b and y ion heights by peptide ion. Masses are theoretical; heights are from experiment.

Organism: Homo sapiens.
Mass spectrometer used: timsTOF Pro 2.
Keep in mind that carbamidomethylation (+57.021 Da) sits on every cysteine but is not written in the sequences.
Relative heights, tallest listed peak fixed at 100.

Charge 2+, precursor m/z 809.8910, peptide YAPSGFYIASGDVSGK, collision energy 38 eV
1384.674|34 "y14"
1287.622|48 "y13"
1200.589|41 "y12"
1143.568|32 "y11"
996.500|58 "y10"
970.467|56 "b9"
899.430|46 "b8"
833.436|56 "y9"
786.346|76 "b7"
720.352|60 "y8"
649.315|81 "y7"
623.282|41 "b6"
562.283|79 "y6"
505.262|34 "y5"
476.214|41 "b5"
332.160|84 "b3"
291.166|100 "y3"
235.108|66 "b2"

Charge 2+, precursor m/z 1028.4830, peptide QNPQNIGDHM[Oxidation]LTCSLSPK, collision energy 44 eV
1365.622|38 "b12"
1304.597|6 "y11"
1004.454|28 "b9"
905.476|97 "y8"
867.396|56 "b8"
695.347|100 "b6"
582.263|65 "b5"
340.162|60 "b3"
331.198|85 "y3"

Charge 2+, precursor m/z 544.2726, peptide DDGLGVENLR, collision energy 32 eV
972.511|5 "y9"
857.484|17 "y8"
800.462|9 "y7"
687.378|100 "y6"
686.299|3 "b7"
630.357|18 "y5"
557.257|9 "b6"
531.289|40 "y4"
458.188|5 "b5"
402.246|20 "y3"
401.167|6 "b4"
288.083|24 "b3"
231.061|23 "b2"

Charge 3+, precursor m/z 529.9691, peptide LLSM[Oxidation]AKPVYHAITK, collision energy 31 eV
1127.657|36 "y10"
1056.620|40 "y9"
928.525|51 "y8"
831.472|32 "y7"
737.908|43 "y13²⁺"
732.404|35 "y6"
681.366|100 "y12²⁺"
614.331|88 "b11²⁺"
569.341|62 "y5"
564.332|89 "y10²⁺"
532.280|52 "b5"
528.814|66 "y9²⁺"
464.766|72 "y8²⁺"
432.282|71 "y4"
361.245|43 "y3"
248.160|49 "y2"

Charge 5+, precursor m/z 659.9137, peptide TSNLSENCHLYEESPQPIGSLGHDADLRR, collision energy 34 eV
939.476|45 "y8"
882.454|14 "y7"
789.330|39 "b13²⁺"
746.332|27 "b7"
745.395|44 "y6"
703.879|100 "y13²⁺"
660.288|27 "b11²⁺"
632.289|52 "b6"
598.810|68 "y11²⁺"
559.331|22 "y4"
444.304|59 "y3"
416.214|34 "b4"
303.130|31 "b3"

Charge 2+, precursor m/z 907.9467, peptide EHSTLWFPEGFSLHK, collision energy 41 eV
1461.753|18 "y12"
914.473|42 "y8"
901.420|42 "b7"
817.420|51 "y7"
754.352|55 "b6"
568.273|81 "b5"
455.188|100 "b4"

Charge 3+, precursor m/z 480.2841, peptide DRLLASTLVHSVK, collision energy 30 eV
1106.632|6 "b10"
969.573|3 "b9"
941.541|7 "y9"
870.504|31 "y8"
783.472|9 "y7"
757.420|38 "b7"
682.425|32 "y6"
656.373|31 "b6"
646.870|8 "b12²⁺"
597.336|5 "b11²⁺"
569.341|100 "y5"
553.819|7 "b10²⁺"
498.303|29 "b4"
471.274|14 "y9²⁺"
470.272|49 "y4"
435.756|2 "y8²⁺"
392.240|12 "y7²⁺"
385.219|18 "b3"
341.716|20 "y6²⁺"
333.213|20 "y3"
328.690|14 "b6²⁺"
285.174|10 "y5²⁺"
272.135|9 "b2"
246.181|10 "y2"
235.640|13 "y4²⁺"

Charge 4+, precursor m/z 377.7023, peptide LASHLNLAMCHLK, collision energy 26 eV
872.448|43 "y7"
820.468|57 "b8"
759.364|77 "y6"
688.327|51 "y5"
662.337|23 "y11²⁺"
636.346|100 "b6"
557.286|88 "y4"
409.219|54 "b4"
397.256|60 "y3"
380.186|69 "y6²⁺"
279.147|73 "y4²⁺"
260.197|62 "y2"